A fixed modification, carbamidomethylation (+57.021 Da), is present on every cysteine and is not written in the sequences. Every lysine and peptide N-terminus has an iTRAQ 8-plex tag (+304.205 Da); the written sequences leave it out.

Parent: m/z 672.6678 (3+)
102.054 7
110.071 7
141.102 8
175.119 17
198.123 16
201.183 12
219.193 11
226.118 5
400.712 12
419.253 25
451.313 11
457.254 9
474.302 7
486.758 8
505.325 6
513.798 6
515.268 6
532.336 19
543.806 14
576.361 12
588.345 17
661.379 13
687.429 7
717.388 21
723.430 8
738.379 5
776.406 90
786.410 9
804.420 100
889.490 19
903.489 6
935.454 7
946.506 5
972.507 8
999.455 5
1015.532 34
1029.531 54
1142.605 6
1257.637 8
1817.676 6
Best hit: NLEDIGS[Phospho]VSENSLVR
Match confidence: very high, 99%
Calculated monoisotopic mass: 2014.9879 Da
Explained intensity: 74%
Measured neutral mass: 2014.982 Da
Stretches of unproven order: S12-V14
What each peak is: 175.119: y1, 474.302: y4, 588.345: y5, 717.388: y6, 804.420: y7, 903.489: y8, 419.253: b1, 532.336: b2, 661.379: b3, 776.406: b4, 889.490: b5, 946.506: b6, 786.410: y7-H2O, 972.507: y9-H3PO4, 486.758: y9-H3PO4++, 1029.531: y10-H3PO4, 515.268: y10-H3PO4++, 1142.605: y11-H3PO4, 1257.637: y12-H3PO4, 1015.532: b7-H3PO4, 102.054: immonium E

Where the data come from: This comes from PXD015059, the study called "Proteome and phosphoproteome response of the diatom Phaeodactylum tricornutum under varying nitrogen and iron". Sample from Phaeodactylum tricornutum. Sample conditions: material: cells; fraction: fraction 1. Run on LTQ Orbitrap Velos.